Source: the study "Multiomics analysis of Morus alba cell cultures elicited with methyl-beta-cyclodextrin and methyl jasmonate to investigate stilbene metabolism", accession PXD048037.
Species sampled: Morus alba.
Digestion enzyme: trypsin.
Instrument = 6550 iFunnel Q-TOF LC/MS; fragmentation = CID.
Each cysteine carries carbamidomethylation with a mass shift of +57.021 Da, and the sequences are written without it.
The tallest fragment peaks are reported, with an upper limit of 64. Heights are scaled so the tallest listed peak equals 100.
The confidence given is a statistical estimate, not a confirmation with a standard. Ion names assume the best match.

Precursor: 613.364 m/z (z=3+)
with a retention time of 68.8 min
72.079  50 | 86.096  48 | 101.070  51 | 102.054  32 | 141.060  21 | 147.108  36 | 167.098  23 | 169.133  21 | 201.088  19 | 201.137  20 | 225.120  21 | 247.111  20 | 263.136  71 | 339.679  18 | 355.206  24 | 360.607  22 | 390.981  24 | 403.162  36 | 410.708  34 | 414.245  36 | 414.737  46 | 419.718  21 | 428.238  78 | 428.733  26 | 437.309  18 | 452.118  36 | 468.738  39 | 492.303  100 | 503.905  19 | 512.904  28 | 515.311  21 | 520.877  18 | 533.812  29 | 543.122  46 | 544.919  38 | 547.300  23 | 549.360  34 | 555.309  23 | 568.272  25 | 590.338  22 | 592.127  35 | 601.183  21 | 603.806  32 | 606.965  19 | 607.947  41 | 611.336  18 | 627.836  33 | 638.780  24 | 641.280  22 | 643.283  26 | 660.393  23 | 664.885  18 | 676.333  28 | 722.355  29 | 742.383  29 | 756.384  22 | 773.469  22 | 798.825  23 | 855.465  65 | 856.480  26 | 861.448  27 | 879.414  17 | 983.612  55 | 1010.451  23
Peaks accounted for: {"547.300": "y5", "660.393": "y6", "773.469": "y7", "983.612": "y9", "492.303": "y9^2+", "742.383": "b6", "855.465": "b7", "428.238": "b7^2+", "419.718": "b7-17^2+", "437.309": "int LPLI", "86.096": "imm. L/I", "101.070": "imm. Q", "102.054": "imm. E"}
Call: RKAEQELPLILSAELK - highly likely
Chemical formula: C82H144N22O25 | Calculated monoisotopic mass: 1837.0673 Da | Intensity explained: 28% | Bond coverage: 5 of 15 | From protein: VOC domain-containing protein (L484_015849, W9RDZ4) | Protein positions: 58-73 | Order taken from the database: R1-E6, P8-L9, S12-K16